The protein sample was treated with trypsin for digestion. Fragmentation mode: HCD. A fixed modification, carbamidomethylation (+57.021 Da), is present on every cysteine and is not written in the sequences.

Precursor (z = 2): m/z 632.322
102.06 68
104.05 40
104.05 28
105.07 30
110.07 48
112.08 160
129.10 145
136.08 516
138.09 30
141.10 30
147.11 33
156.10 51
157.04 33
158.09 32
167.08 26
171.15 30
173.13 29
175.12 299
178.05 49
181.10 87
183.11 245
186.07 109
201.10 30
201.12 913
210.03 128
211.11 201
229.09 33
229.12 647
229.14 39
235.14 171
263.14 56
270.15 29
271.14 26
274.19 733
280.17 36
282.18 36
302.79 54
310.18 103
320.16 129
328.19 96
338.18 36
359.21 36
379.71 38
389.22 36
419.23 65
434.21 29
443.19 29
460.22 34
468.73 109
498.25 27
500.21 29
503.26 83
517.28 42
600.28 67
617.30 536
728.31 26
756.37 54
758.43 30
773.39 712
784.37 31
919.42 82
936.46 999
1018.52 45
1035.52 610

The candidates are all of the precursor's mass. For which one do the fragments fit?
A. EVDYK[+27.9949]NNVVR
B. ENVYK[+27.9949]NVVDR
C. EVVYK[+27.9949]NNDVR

Selected: C, EVVYK[+27.9949]NNDVR.

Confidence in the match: 0.90
Explained peaks: 102.06 (a1); 136.08 (immonium Y); 158.09 (y1-NH3); 175.12 (y1); 201.12 (a2); 211.11 (b2-H2O); 229.09 (int(NN)); 229.12 (b2); 235.14 (int(VY-CO)); 263.14 (int(VY)); 271.14 (int(K[+27.9949]N)); 274.19 (y2); 310.18 (b3-H2O); 320.16 (int(YK[+27.9949])); 328.19 (b3); 389.22 (y3); 419.23 (int(VYK[+27.9949])); 434.21 (int(YK[+27.9949]N)); 443.19 (int(NNDV)); 460.22 (y7-NH3^2); 468.73 (y7^2); 500.21 (int(K[+27.9949]NND)); 503.26 (y4); 600.28 (y5-NH3); 617.30 (y5); 756.37 (y6-NH3); 773.39 (y6); 919.42 (y7-NH3); 936.46 (y7); 1035.52 (y8)